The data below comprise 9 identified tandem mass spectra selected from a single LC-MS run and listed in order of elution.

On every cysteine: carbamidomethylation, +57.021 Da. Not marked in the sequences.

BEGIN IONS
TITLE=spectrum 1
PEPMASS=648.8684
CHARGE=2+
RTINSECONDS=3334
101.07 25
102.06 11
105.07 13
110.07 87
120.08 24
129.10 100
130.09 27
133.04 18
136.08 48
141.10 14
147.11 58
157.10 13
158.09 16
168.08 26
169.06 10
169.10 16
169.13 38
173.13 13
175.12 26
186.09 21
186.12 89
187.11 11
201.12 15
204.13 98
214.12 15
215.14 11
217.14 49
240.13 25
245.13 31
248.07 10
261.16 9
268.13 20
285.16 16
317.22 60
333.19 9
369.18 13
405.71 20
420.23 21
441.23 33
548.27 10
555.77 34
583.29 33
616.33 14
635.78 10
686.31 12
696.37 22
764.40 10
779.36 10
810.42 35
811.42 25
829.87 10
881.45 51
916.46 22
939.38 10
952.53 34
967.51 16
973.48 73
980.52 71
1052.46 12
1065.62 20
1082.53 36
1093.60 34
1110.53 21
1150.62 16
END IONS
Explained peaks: 147.11 y1 +K | 204.13 y2 +G | 317.22 y3 +L | 405.71 b7(2+) | 881.45 b8 +A | 441.23 b8(2+) | 980.52 b9 +V | 1093.60 b10 +L | 1150.62 b11 +G | 129.10 y1-18 | 130.09 y1-17 | 186.12 y2-18 | 187.11 y2-17 | 952.53 a9 | 101.07 imm. Q | 102.06 imm. E
First choice: RPEQAVEAVLGK - fairly high, 90%
Calculated mass: 1295.7197 Da | Bonds covered: 5 of 11 | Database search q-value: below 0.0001 | Protein: Lethal(2) giant larvae protein homolog 1 (Llgl1, Q80Y17) | Taxon: Mus musculus | Order not shown by the fragments: R1-E7

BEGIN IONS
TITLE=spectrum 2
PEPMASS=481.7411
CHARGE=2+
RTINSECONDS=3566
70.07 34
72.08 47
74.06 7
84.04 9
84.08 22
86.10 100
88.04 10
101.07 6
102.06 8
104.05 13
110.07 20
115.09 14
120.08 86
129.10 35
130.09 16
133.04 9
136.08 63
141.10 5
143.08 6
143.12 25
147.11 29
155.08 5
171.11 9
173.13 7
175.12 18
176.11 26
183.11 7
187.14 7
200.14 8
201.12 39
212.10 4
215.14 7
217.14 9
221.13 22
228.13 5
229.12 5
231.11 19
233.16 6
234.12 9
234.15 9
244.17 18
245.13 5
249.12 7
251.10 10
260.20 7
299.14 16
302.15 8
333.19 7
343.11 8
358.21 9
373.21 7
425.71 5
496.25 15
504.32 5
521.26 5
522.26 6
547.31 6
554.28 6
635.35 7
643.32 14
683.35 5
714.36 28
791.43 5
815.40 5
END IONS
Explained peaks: 175.12 y1 +R | 333.19 y3 +AS | 496.25 y4 +Y | 643.32 y5 +F | 714.36 y6 +A | 815.40 y7 +T | 249.12 b2 +FT | 231.11 b2-18 | 302.15 b3-18 | 221.13 a2 | 74.06 imm. T | 120.08 imm. F | 136.08 imm. Y
First choice: FTAFYASR - high, 99%
Calculated mass: 961.4658 Da | Bonds covered: 6 of 7 | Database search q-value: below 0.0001 | Protein: Cullin-1 (Cul1, Q9WTX6) | Taxon: Mus musculus | Order not shown by the fragments: A6-S7

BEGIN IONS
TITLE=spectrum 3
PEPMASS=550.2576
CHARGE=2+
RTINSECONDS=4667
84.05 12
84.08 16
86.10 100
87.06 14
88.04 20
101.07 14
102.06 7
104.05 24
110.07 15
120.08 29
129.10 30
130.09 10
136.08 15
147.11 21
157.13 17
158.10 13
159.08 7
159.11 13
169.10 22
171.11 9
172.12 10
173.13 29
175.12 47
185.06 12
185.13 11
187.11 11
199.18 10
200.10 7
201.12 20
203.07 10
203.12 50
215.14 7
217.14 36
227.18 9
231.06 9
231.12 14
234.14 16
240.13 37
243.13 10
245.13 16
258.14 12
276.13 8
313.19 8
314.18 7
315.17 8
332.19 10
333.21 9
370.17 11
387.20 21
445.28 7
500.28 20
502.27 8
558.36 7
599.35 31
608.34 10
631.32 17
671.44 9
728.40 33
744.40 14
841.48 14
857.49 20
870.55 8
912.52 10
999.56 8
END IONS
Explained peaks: 147.11 y1 +K | 234.14 y2 +S | 333.21 y3 +V | 608.34 y5 +FQ | 231.06 b2 +DD | 129.10 y1-18 | 130.09 y1-17 | 88.04 a1 | 203.07 a2 | 84.05 imm. Q-17 | 84.08 imm. K-17 | 87.06 imm. N | 101.07 imm. Q | 120.08 imm. F
First choice: DDNFFQVSK - fairly high, 90%
Calculated mass: 1098.4982 Da | Bonds covered: 5 of 8 | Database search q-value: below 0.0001 | Protein: Riboflavin kinase (Rfk, Q8CFV9) | Taxon: Mus musculus | Order not shown by the fragments: N3-F4, F5-Q6

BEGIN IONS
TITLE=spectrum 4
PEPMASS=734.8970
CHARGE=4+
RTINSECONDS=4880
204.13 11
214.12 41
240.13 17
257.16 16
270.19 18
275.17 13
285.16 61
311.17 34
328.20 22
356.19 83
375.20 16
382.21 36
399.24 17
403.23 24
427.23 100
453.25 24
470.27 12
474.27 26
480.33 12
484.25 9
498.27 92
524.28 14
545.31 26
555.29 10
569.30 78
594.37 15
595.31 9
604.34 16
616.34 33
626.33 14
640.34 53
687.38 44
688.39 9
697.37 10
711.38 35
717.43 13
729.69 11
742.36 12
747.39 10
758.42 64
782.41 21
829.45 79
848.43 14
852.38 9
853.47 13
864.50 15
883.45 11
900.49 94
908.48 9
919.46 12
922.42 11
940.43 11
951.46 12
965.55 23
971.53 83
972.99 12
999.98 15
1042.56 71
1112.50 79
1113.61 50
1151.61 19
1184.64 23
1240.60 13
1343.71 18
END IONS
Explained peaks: 747.39 y6 | 848.43 y7 +T | 919.46 y8 +A | 1343.71 y12 | 270.19 b2 +RI | 480.33 b4 +PI | 594.37 b5 +N | 883.45 b7 +CE | 640.34 b16(3+)
First choice: RIPINCEQQVNLKPIDVATDEIKDK - fairly high, 90%
Calculated mass: 2935.5437 Da | Bonds covered: 9 of 24 | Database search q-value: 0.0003 | Protein: Dedicator of cytokinesis protein 11 (Dock11, A2AF47) | Taxon: Mus musculus | Order not shown by the fragments: R1-I2, P3-I4, C6-E7, Q8-K13, P14-D16, D20-K25

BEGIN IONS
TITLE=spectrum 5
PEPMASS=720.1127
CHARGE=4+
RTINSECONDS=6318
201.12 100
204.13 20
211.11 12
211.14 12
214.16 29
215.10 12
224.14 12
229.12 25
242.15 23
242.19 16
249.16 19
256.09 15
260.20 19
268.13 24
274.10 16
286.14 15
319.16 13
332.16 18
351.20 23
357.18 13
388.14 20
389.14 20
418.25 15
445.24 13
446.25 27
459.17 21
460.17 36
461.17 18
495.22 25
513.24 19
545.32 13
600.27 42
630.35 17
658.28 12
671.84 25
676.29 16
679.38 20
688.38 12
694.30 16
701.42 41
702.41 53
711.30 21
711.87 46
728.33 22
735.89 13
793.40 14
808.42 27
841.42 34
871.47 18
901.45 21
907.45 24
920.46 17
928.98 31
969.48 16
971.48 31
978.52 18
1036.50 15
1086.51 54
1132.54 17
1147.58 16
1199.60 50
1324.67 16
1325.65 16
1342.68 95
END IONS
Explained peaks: 319.16 y3 +GDK | 513.24 y5 +GH | 600.27 y6 +S | 728.33 y7 +Q | 841.42 y8 +L | 969.48 y9 +Q | 1132.54 y10 +Y | 1342.68 y12 +PL | 671.84 y12(2+) | 735.89 y13(2+) +K | 871.47 y16(2+) +SAL | 928.98 y17(2+) +D | 978.52 y18(2+) +V | 229.12 b2 +EV | 711.30 y7-17 | 1324.67 y12-18 | 1325.65 y12-17 | 920.46 y17-17(2+) | 211.11 b2-18 | 201.12 a2 | 256.09 internal DSA-18 | 268.13 internal PST-18 | 274.10 internal DSA | 286.14 internal PST | 357.18 internal PSTA
First choice: EVPSTASSYVDSALKPLYQLQSGHGDK - high, 99%
Calculated mass: 2876.4192 Da | Bonds covered: 13 of 26 | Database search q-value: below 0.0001 | Protein: Conserved oligomeric Golgi complex subunit 2 (Cog2, Q921L5) | Taxon: Mus musculus | Order not shown by the fragments: E1-V2, P3-Y9, S12-L14, P16-L17, G23-H24, G25-K27

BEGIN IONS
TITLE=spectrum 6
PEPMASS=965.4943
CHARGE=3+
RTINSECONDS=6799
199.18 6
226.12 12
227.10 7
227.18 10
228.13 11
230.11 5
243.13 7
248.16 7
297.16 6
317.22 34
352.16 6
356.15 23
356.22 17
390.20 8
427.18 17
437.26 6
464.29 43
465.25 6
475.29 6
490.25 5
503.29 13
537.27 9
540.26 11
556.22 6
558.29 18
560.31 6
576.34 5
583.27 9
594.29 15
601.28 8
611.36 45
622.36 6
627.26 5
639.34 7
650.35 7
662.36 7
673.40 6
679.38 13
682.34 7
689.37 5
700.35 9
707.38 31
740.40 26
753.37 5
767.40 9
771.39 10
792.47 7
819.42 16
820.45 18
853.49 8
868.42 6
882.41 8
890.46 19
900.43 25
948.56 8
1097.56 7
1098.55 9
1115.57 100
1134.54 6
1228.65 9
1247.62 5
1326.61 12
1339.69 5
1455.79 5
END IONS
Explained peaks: 248.16 y2 +TK | 576.34 y5 +NTI | 819.42 y8 +GGE | 890.46 y9 +A | 1115.57 y11 +PQ | 558.29 y11(2+) | 1228.65 y12 +I | 1455.79 y14 +VQ | 820.45 y16(2+) +AI | 243.13 b2 +EL | 601.28 b5 +TQE | 700.35 b6 +V | 771.39 b7 +A | 900.43 b8 +E | 1326.61 b12 | 1097.56 y11-18 | 1339.69 y13-17 | 583.27 b5-18 | 682.34 b6-18 | 753.37 b7-18 | 882.41 b8-18 | 297.16 internal PQA | 356.15 internal EPE | 427.18 internal AEPE | 540.26 internal PEEAI | 639.34 internal PEEAIV | 1098.55 y11-18 M+1
First choice: ELTQEVAEPEEAIVQIPQAGGENTITK - high, 99%
Calculated mass: 2893.4557 Da | Bonds covered: 14 of 26 | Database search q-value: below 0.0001 | Protein: Leucine-rich repeat flightless-interacting protein 1 (Lrrfip1, Q3UZ39) | Taxon: Mus musculus | Order not shown by the fragments: E1-L2, T3-E5, P9-E11, V14-Q15, P17-Q18, G20-E22, N23-I25, T26-K27

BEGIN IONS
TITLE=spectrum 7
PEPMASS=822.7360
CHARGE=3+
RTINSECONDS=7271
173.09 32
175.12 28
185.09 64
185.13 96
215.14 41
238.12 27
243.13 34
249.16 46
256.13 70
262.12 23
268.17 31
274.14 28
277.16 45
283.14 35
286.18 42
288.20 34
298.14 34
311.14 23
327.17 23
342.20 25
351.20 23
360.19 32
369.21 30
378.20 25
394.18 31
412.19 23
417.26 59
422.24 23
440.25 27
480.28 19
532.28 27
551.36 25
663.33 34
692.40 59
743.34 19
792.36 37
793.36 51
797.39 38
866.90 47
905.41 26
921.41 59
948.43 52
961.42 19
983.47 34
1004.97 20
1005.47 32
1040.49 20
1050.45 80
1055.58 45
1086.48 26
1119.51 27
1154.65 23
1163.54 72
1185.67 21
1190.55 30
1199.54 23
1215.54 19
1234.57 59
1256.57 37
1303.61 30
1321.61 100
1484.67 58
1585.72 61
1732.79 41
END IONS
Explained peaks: 417.26 y3 +RNK | 532.28 y4 +D | 663.33 y5 +M | 921.41 y7 +EE | 1050.45 y8 +E | 1163.54 y9 +L | 1234.57 y10 +A | 1321.61 y11 +S | 1484.67 y12 +Y | 1585.72 y13 +T | 793.36 y13(2+) | 1732.79 y14 +F | 866.90 y14(2+) | 948.43 y15(2+) +Y | 1004.97 y16(2+) +L | 1040.49 y17(2+) +A | 185.13 b2 +LA | 286.18 b3 +T | 268.17 b3-18 | 369.21 b4-18 | 440.25 b5-18 | 173.09 internal AT | 215.14 internal LE-28 | 243.13 internal LE | 249.16 internal LY-28 | 256.13 internal ATT-18 | 274.14 internal ATT | 277.16 internal LY | 283.14 internal YF-28 | 311.14 internal YF | 394.18 internal YFT-18 | 412.19 internal YFT | 1005.47 y16(2+) M+1
First choice: LATTALYFTYSALEEEMDRNK - high, 99%
Calculated mass: 2465.1784 Da | Bonds covered: 16 of 20 | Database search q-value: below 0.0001 | Protein: Heme oxygenase 2 (Hmox2, O70252) | Taxon: Mus musculus | Order not shown by the fragments: L1-A2, R19-K21

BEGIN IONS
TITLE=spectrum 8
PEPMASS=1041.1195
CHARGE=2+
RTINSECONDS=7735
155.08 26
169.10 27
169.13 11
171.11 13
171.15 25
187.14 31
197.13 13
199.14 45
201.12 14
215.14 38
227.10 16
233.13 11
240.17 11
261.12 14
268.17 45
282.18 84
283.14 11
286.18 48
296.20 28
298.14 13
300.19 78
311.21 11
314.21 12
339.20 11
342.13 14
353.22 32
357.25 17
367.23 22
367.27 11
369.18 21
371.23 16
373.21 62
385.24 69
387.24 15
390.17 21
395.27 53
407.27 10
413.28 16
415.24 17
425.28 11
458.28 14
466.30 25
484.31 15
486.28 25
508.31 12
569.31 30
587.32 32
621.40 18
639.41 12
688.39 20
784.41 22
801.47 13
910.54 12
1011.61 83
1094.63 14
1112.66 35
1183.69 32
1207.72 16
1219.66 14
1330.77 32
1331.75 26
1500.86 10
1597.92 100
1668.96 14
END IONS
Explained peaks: 373.21 y3 +PEK | 688.39 y6 +TTL | 801.47 y7 +L | 1011.61 y9 +PL | 1112.66 y10 +T | 1183.69 y11 +A | 1330.77 y12 +F | 1500.86 y14 +GL | 1597.92 y15 +P | 1668.96 y16 +A | 199.14 b2 +VV | 300.19 b3 +T | 413.28 b4 +I | 484.31 b5 +A | 282.18 b3-18 | 395.27 b4-18 | 466.30 b5-18 | 171.15 a2 | 155.08 internal PG | 169.10 internal AP | 171.11 internal GL | 187.14 internal TI-28 | 197.13 internal TI-18 | 201.12 internal VT | 215.14 internal TI | 227.10 internal PE | 268.17 internal PGL | 286.18 internal TIA | 296.20 internal VTI-18 | 314.21 internal VTI | 339.20 internal IAPG | 385.24 internal VTIA | 415.24 internal PGLF | 425.28 internal TPLL | 587.32 internal PGLFAT | 639.41 internal PLLTTL
First choice: VVTIAPGLFATPLLTTLPEK - high, 99%
Calculated mass: 2080.2184 Da | Bonds covered: 12 of 19 | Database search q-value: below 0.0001 | Protein: 3-hydroxyacyl-CoA dehydrogenase type-2 (Hsd17b10, O08756) | Taxon: Mus musculus | Order not shown by the fragments: G7-L8, P12-L13, T15-L17, P18-K20

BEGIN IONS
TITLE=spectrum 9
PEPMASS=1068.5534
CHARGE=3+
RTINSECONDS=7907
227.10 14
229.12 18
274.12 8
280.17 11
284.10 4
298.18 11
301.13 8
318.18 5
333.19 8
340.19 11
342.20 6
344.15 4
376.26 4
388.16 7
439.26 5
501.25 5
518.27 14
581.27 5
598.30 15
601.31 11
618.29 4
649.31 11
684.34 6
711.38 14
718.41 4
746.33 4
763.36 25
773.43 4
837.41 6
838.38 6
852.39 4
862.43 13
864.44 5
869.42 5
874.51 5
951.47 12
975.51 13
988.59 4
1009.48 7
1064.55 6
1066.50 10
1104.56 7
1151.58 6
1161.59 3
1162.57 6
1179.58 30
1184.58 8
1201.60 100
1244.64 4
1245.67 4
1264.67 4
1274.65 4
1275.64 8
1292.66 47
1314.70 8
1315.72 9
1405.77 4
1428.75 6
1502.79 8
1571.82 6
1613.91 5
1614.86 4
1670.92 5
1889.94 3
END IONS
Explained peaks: 333.19 y2 +WK | 518.27 y4 +GQ | 649.31 y5 +M | 763.36 y6 +N | 862.43 y7 +V | 975.51 y8 +L | 1104.56 y9 +E | 1201.60 y10 +P | 601.31 y10(2+) | 1314.70 y11 +I | 229.12 b2 +DI | 342.20 b3 +L | 1066.50 b10 | 1179.58 b11 +I | 1292.66 b12 +L | 1502.79 b14 +PL | 501.25 y4-17 | 746.33 y6-17 | 1184.58 y10-17 | 1274.65 b12-18 | 1275.64 b12-17 | 1571.82 b15-18 | 1151.58 a11 | 1264.67 a12 | 227.10 internal PE | 274.12 internal SW | 280.17 internal PLS-18 | 298.18 internal PLS | 301.13 internal WN | 340.19 internal IPE | 388.16 internal SWN | 439.26 internal PELV | 598.30 internal PLSWN | 684.34 internal PELVNM | 711.38 internal PLSWNI
First choice: DILSSNNQHGILPLSWNIPELVNMGQWK - high, 99%
Calculated mass: 3202.6234 Da | Bonds covered: 15 of 27 | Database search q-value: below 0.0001 | Protein: Complement C3 (C3, P01027) | Taxon: Mus musculus | Order not shown by the fragments: D1-I2, S4-G10, P13-L14, S15-N17, G25-Q26, W27-K28

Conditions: Species of origin: Mus musculus. Sample details: genotype: wild type. Cleavage enzyme: trypsin. Fragmentation mode: HCD.